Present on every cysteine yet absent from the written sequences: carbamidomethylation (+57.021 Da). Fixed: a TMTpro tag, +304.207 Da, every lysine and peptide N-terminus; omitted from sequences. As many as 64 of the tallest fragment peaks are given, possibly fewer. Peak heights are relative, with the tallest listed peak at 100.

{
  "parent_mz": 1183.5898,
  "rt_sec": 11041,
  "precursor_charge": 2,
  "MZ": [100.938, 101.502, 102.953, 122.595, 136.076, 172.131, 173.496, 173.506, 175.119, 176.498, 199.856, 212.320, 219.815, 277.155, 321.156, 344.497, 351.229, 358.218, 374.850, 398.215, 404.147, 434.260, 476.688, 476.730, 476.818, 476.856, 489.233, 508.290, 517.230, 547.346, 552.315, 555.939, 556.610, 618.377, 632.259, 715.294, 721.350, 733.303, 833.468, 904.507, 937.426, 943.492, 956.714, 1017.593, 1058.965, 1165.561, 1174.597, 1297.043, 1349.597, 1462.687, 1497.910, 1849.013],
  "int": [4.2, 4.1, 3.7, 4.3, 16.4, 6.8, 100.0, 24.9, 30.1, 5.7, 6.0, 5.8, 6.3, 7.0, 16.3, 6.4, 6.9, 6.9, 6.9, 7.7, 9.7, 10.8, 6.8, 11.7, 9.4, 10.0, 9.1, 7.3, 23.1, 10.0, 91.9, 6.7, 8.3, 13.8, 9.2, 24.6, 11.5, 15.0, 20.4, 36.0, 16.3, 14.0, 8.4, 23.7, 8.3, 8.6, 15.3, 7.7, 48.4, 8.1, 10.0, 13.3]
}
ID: ELASQALPWESESAETTGR
Match probability: 99%
Modified residues: only the fixed ones; Share of listed intensity explained: 30%; Protein match: Protein scribble homolog (Scrib, Q80U72); Observed mass: 2365.165 Da; Order taken from the database: S4-Q5, P8-E10, S11-E12, S13-G18
Peak annotations: 1349.597 is y12+ | 904.507 is b6+ | 175.119 is y1+ | 1017.593 is b7+ | 833.468 is b5+ | 937.426 is y9+ | 1174.597 is precursor-H2O++ | 618.377 is b3+ | 721.350 is y7+ | 434.260 is b1+ | 547.346 is b2+ | 1462.687 is y13+

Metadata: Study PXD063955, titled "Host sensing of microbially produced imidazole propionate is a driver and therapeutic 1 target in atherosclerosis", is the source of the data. The sample under study is from Mus musculus. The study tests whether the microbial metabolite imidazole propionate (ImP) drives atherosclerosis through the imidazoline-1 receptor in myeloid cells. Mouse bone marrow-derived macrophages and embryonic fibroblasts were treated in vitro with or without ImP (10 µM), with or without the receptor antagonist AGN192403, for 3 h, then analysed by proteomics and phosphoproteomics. Digestion protease: trypsin. The spectra come from Orbitrap Fusion, and fragmentation was by HCD.